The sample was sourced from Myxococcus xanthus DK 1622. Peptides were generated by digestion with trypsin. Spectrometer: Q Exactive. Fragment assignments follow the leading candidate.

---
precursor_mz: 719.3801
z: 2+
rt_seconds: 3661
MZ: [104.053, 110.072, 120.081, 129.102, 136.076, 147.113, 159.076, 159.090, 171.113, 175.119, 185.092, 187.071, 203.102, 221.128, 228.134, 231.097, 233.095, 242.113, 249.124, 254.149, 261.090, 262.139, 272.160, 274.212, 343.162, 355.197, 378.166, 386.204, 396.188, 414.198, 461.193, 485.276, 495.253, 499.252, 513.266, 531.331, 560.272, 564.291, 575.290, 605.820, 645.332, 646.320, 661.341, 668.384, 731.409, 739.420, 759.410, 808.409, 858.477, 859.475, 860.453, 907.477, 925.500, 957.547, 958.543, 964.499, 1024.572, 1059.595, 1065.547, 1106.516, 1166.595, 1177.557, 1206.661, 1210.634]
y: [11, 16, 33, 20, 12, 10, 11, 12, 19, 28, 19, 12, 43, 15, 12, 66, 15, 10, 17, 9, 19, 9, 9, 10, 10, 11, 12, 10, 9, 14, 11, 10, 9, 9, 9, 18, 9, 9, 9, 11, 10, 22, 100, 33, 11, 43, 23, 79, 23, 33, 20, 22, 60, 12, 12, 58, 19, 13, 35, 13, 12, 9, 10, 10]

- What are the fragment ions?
  175.119: y1; 668.384: y6; 739.420: y7; 925.500: y8; 1024.572: y9; 1210.634: y11; 605.820: y11(2+); 228.134: b3; 414.198: b5; 513.266: b6; 396.188: b5-18; 495.253: b6-18; 386.204: a5; 110.072: immonium H; 159.090: immonium W

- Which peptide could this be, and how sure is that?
  GGLGEVWAHATLAR (90%)
Probable co-eluting peptide: IGTTTGVFPGGFAGR/2 at m/z 719.38, with 171.113: b2; 272.160: b3; 564.291: y6; 661.341: y7; 808.409: y8; 907.477: y9; 964.499: y10; 1065.547: y11; 1166.595: y12